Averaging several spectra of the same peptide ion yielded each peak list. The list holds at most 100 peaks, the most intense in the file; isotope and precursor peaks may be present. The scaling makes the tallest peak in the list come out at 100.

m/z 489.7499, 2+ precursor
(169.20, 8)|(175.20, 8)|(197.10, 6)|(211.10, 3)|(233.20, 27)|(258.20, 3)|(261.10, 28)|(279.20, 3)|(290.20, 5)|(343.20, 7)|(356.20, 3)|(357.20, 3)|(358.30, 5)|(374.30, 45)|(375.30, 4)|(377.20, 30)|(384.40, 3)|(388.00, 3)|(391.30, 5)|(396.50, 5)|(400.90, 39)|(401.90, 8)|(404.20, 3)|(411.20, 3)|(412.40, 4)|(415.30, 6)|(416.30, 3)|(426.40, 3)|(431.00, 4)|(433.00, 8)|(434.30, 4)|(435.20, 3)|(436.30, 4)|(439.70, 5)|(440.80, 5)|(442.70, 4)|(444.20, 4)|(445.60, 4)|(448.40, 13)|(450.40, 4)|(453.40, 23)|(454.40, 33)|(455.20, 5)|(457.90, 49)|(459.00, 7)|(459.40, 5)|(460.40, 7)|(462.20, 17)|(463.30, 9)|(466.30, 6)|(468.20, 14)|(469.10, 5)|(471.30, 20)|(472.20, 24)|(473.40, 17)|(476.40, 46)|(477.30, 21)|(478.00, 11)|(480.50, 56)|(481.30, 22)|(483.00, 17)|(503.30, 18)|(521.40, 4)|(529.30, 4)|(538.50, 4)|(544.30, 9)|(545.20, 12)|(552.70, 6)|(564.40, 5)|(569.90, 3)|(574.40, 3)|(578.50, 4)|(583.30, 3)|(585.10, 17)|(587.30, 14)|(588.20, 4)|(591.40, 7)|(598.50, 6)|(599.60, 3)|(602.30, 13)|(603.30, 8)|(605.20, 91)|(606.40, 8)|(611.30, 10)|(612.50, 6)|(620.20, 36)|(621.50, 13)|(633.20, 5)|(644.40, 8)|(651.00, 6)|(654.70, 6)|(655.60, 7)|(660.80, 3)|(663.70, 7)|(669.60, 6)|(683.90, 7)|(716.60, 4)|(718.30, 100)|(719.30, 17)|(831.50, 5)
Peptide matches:
1. M(ox)LLEVSDR: high
Elemental formula: C40H71N11O15S
Bonds covered: 7 of 7
Organism: Schizosaccharomyces pombe
Fragment matches:
m/z 175.20: y1+
m/z 290.20: y2+
m/z 377.20: y3+
m/z 476.40: y4+
m/z 605.20: y5+
m/z 718.30: y6+
m/z 831.50: y7+
m/z 261.10: b2+
m/z 374.30: b3+
m/z 503.30: b4+
m/z 602.30: b5+
m/z 587.30: y5-H2O+
m/z 356.20: b3-H2O+
m/z 233.20: a2+
m/z 480.50: prec-H2O++
m/z 375.30: b3+ M+1
m/z 719.30: y6+ M+1

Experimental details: Sample source (organism): Schizosaccharomyces pombe. Spectra were acquired by CID fragmentation. Low-resolution MS/MS; allow 0.5 m/z on fragment masses.